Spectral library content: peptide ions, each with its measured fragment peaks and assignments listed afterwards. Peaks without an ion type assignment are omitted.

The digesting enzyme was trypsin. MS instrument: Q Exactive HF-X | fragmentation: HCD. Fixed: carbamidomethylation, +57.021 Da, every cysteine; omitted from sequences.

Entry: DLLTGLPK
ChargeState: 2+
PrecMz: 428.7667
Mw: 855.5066
peak_mz: [129.1040, 130.0884, 147.1148, 187.1465, 199.1831, 201.1260, 215.1424, 226.1579, 227.1793, 229.1214, 244.1689, 254.1530, 272.1638, 342.2066, 357.2542, 362.2462, 385.2506, 414.2769, 515.3256, 610.4009, 628.4111]
abundance: [4, 1, 4, 2, 2, 100, 4, 7, 1, 28, 55, 3, 4, 2, 6, 1, 2, 8, 30, 4, 41]
assignment: ["y1-H2O", "y1-NH3", "y1", "int LT-CO", "int LL-CO", "a2", "int LT", "y2-H2O", "int LL", "b2", "y2", "int LTG-H2O", "int LTG", "b3", "y3", "y7-H2O²⁺", "int LLTG", "y4", "y5", "y6-H2O", "y6"]
P(correct): 99%